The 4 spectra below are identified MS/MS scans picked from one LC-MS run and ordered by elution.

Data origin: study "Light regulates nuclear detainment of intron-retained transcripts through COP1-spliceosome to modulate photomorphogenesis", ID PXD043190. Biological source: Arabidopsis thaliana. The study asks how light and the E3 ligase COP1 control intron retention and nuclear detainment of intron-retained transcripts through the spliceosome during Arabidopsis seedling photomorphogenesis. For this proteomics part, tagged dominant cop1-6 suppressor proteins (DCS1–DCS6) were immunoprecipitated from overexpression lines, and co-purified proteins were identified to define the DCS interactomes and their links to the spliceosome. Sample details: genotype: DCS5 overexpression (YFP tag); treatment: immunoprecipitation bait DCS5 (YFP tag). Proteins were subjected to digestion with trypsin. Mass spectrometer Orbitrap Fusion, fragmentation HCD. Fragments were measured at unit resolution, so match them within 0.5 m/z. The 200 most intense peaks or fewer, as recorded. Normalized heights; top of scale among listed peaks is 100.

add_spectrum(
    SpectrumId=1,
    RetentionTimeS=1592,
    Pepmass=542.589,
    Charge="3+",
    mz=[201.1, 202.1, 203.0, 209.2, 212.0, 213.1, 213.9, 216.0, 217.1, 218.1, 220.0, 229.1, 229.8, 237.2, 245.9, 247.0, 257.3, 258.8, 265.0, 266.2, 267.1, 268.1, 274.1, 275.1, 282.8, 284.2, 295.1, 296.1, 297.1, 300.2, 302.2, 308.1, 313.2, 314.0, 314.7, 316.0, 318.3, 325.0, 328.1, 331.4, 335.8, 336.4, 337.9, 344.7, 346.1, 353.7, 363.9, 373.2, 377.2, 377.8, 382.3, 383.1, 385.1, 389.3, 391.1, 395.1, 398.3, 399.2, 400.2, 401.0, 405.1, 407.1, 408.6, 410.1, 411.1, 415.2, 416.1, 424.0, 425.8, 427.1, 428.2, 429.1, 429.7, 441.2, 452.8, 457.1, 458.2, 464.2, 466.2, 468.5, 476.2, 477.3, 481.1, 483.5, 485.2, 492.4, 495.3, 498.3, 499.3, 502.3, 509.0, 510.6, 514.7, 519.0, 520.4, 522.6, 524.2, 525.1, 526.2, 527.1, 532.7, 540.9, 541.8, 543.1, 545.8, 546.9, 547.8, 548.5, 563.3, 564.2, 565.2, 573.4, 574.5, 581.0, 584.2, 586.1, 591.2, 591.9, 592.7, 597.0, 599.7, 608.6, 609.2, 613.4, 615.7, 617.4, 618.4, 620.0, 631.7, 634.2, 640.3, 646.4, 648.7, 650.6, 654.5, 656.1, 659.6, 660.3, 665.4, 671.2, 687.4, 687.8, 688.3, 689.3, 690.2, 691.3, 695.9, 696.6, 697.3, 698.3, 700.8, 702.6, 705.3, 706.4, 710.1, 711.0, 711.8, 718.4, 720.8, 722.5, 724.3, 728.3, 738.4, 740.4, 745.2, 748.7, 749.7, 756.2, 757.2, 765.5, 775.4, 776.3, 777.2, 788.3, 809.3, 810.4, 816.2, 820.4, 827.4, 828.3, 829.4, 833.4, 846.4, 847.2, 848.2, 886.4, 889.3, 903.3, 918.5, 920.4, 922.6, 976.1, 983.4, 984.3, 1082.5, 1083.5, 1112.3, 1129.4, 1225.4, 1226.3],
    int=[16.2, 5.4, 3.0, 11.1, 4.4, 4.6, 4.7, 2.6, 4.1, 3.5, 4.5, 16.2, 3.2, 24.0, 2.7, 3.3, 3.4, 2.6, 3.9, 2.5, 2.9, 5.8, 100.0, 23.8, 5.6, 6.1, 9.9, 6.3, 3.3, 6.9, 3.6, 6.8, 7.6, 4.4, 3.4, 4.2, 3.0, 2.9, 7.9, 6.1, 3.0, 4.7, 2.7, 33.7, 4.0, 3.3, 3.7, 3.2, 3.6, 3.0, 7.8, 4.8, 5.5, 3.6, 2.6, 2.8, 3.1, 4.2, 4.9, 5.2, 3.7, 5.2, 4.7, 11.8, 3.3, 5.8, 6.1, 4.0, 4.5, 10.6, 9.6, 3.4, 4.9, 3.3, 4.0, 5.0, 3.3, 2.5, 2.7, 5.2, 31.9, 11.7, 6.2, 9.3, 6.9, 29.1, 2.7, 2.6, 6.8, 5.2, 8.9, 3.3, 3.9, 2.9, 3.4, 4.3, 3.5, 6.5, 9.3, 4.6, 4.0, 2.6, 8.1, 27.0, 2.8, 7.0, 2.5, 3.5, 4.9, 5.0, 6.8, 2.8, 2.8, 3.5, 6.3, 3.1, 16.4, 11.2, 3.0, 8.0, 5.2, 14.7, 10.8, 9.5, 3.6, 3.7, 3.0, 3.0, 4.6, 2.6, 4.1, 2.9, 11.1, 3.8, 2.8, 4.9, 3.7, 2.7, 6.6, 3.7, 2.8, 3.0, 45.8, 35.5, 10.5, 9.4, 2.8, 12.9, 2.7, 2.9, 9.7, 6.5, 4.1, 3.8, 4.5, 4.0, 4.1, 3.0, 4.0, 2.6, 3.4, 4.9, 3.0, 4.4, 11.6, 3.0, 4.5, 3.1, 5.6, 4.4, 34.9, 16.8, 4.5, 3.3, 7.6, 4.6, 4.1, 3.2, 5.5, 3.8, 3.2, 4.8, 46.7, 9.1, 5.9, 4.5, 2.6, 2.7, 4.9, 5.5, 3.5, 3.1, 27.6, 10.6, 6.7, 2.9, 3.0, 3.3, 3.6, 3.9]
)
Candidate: ESNNVVHASPDSDVR
P(correct): 99%
Stretches of unproven order: E1-S2, N4-V5, S12-D13, V14-R15
Annotated peaks: 217.1 b2, 274.1 y2, 344.7 y6++, 427.1 b4-H2O, 476.2 y4, 477.3 y4 13C, 492.4 y9++, 526.2 b5-H2O, 591.2 y5, 648.7 y12++, 688.3 y6, 775.4 y7, 776.3 y7 13C, 846.4 y8, 847.2 y8 13C, 983.4 y9, 984.3 y9 13C, 1082.5 y10, 1083.5 y10 13C

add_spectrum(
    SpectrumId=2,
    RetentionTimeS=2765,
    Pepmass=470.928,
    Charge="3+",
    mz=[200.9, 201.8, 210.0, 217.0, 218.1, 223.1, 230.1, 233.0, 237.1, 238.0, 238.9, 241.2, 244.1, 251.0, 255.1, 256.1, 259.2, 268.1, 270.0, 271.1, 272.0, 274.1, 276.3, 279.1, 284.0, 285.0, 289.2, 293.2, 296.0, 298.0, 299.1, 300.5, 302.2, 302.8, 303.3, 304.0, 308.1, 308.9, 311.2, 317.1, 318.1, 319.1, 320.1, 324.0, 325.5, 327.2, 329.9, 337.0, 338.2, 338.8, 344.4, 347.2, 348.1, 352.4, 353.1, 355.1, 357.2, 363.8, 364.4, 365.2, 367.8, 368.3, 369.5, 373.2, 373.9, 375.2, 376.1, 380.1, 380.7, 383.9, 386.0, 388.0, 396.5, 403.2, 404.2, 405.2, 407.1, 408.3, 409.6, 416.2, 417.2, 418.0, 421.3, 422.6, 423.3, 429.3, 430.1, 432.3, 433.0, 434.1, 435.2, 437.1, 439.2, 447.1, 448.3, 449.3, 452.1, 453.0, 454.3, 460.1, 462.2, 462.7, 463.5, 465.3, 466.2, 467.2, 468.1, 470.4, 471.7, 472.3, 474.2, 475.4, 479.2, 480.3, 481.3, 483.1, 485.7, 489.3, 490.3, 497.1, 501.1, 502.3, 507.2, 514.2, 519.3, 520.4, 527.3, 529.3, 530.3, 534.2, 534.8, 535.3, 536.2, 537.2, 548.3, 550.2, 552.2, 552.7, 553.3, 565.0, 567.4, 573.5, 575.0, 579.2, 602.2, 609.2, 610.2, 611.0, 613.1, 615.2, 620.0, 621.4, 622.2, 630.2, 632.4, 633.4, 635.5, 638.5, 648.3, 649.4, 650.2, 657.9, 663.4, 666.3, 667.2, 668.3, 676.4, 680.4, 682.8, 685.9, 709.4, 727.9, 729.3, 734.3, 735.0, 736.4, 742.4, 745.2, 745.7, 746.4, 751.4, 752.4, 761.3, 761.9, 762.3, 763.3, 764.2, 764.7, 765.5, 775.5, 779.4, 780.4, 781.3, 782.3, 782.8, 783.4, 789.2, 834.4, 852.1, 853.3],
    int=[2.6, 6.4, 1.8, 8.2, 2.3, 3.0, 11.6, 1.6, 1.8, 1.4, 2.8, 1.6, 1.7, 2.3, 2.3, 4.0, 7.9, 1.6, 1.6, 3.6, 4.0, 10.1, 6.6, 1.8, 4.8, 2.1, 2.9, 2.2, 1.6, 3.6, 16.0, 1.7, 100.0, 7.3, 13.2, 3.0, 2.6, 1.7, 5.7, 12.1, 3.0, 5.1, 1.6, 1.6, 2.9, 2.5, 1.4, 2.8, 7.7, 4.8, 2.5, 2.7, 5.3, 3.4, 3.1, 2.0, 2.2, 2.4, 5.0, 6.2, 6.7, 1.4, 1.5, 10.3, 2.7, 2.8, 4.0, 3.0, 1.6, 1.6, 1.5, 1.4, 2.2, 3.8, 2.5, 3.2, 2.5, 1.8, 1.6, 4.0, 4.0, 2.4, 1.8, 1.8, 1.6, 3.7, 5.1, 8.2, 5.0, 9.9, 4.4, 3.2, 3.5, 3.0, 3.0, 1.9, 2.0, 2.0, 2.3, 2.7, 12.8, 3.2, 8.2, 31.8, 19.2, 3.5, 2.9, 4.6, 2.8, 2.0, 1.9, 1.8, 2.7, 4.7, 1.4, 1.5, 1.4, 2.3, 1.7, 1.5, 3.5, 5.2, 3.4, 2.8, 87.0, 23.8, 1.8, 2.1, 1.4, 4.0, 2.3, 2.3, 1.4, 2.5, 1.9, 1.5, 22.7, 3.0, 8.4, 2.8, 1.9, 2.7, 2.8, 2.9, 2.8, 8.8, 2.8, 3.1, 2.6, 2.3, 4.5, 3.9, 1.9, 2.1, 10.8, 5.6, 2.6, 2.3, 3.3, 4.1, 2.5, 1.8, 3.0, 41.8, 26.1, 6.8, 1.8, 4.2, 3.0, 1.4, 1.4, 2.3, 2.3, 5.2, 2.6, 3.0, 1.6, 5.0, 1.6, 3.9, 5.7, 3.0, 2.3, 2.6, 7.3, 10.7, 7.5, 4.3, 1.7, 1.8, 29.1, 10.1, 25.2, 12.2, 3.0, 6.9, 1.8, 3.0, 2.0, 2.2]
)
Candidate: LSHVDNLISGVTR
P(correct): 99%
Stretches of unproven order: L1-H3, V4-D5, V11-R13
Annotated peaks: 317.1 y6++, 338.2 b3, 373.2 y7++, 375.2 y3, 432.3 y4, 465.3 prec-H2O+++, 519.3 y5, 520.4 y5 13C, 552.2 b5, 632.4 y6, 633.4 y6 13C, 666.3 b6, 779.4 b7, 780.4 b7 13C

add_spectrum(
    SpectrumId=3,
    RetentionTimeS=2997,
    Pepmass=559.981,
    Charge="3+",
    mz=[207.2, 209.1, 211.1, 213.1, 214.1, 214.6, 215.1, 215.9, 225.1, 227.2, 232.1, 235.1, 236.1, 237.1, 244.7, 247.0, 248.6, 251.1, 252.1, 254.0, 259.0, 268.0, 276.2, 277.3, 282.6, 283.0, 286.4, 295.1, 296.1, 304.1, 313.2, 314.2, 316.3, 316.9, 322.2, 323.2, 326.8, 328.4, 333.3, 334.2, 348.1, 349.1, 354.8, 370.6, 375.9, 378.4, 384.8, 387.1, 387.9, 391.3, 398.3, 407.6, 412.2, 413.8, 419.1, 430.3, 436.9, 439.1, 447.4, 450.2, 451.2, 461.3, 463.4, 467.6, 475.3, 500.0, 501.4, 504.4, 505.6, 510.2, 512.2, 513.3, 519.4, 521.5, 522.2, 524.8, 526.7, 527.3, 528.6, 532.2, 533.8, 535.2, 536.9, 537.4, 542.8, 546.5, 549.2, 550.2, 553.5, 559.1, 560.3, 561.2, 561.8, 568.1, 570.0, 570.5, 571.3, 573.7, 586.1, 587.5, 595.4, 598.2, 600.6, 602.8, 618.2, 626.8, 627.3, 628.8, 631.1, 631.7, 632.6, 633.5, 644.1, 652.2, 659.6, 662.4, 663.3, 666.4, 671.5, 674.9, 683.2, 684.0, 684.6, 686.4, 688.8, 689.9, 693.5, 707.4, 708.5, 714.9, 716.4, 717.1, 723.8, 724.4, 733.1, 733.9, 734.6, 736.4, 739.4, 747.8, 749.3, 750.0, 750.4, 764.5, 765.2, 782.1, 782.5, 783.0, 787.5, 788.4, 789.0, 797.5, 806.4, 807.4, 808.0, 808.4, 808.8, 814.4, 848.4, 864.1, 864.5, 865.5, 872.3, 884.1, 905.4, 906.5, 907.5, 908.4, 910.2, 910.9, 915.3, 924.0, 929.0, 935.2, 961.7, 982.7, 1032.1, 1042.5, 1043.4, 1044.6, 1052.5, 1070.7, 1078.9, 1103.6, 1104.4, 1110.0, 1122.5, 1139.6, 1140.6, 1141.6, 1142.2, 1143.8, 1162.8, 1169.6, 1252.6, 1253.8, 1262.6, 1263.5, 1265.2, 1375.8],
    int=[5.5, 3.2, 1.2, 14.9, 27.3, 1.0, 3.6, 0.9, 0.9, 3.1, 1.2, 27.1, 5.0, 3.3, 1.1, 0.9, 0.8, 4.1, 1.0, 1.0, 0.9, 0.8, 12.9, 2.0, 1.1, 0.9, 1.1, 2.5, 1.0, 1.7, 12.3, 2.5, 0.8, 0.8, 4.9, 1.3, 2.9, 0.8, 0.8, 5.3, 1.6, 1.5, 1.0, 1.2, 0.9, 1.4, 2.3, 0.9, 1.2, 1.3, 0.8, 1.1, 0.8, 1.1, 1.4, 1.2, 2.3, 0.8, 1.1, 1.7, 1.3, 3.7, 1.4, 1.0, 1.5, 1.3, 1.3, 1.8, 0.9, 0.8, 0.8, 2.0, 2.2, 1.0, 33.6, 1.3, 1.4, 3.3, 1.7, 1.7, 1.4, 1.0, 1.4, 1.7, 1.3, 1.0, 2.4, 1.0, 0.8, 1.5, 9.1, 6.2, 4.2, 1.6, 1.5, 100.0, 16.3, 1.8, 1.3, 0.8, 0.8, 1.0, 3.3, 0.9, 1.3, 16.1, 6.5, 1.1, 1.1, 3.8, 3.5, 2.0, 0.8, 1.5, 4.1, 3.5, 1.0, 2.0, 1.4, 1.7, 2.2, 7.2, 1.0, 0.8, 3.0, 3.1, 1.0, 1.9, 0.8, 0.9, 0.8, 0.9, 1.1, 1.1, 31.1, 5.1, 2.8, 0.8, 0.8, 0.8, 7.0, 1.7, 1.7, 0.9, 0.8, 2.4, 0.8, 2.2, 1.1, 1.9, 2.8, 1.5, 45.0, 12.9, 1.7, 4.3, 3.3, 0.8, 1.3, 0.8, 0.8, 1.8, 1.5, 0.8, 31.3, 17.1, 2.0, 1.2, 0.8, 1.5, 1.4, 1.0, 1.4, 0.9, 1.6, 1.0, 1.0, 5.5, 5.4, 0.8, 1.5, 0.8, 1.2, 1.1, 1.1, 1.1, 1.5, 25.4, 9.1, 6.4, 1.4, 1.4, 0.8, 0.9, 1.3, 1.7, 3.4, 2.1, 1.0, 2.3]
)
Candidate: NVVLLPHVGSGTVETR
P(correct): 99%
Stretches of unproven order: N1-V2, G11-E14, T15-R16
Annotated peaks: 214.1 b2, 276.2 y2, 295.1 b3-H2O, 313.2 b3, 436.9 b8++, 522.2 y10++ or y15+++, 570.5 y11++, 626.8 y12++, 662.4 y6, 663.3 y6 13C, 733.1 y14++, 749.3 y7, 806.4 y8, 807.4 y8 13C, 905.4 y9, 906.5 y9 13C, 1042.5 y10, 1139.6 y11, 1140.6 y11 13C

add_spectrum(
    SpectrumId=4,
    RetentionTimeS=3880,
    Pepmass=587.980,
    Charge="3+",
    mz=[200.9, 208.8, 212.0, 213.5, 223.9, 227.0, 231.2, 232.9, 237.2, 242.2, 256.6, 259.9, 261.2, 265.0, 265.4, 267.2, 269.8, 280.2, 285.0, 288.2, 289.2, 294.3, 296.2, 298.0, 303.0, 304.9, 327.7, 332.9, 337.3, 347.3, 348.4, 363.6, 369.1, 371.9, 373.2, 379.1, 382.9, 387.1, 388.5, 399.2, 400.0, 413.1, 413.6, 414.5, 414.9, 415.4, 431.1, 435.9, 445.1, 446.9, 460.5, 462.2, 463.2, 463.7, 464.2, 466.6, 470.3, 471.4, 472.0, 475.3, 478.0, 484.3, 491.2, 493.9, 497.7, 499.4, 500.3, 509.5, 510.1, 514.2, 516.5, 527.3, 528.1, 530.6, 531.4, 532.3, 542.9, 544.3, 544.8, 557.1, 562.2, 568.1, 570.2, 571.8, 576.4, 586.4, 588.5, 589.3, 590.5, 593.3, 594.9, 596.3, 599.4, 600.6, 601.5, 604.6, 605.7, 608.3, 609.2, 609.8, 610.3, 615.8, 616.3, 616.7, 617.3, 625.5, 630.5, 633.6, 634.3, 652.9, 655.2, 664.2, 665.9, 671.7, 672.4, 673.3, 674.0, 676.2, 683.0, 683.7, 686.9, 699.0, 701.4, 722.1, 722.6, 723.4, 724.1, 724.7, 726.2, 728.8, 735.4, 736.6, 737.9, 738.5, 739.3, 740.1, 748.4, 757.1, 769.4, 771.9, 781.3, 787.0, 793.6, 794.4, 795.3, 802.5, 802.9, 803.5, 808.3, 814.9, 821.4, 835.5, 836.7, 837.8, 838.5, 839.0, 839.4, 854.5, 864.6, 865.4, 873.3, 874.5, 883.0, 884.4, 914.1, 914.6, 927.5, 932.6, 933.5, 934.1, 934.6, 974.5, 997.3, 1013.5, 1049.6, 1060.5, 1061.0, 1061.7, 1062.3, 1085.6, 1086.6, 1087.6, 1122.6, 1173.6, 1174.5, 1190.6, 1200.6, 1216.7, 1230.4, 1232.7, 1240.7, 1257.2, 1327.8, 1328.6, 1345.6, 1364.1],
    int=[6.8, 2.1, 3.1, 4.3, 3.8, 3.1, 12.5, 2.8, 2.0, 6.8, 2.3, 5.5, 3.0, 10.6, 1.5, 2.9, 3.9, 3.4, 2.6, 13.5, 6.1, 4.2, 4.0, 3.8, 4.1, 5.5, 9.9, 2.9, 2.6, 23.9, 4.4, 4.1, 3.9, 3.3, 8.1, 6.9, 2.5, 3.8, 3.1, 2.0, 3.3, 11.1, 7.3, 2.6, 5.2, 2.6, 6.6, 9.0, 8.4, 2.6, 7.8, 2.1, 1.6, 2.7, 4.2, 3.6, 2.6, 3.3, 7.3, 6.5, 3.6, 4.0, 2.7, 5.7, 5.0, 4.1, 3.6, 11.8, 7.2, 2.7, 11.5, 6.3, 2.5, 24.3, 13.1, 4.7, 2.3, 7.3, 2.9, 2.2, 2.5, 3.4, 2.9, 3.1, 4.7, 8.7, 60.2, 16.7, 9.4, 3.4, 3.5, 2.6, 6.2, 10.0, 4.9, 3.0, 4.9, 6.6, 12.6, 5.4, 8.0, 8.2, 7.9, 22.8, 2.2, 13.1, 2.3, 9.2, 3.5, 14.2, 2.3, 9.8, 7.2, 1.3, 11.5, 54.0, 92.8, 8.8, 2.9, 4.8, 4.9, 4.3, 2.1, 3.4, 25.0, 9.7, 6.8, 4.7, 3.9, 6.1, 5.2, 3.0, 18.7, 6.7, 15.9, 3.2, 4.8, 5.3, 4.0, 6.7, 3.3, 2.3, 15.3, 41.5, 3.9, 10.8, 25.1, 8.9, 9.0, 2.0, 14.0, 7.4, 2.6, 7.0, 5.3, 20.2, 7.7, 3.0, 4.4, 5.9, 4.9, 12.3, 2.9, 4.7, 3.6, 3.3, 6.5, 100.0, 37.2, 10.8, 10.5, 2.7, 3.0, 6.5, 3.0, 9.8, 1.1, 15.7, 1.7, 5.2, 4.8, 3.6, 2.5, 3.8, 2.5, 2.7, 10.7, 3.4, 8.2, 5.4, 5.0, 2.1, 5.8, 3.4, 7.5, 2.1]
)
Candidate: SAEEN[+0.9840]GLKPILFDSLK
P(correct): 95%
Stretches of unproven order: S1-A2, G6-K8, F12-D13, S14-K16
Annotated peaks: 288.2 b3, 347.3 y3, 609.2 y5, 615.8 y11++, 673.3 y12++, 737.9 y13++, 793.6 y14-H2O++, 802.9 y14++, 835.5 y7, 927.5 b9, 932.6 y8, 933.5 y8 13C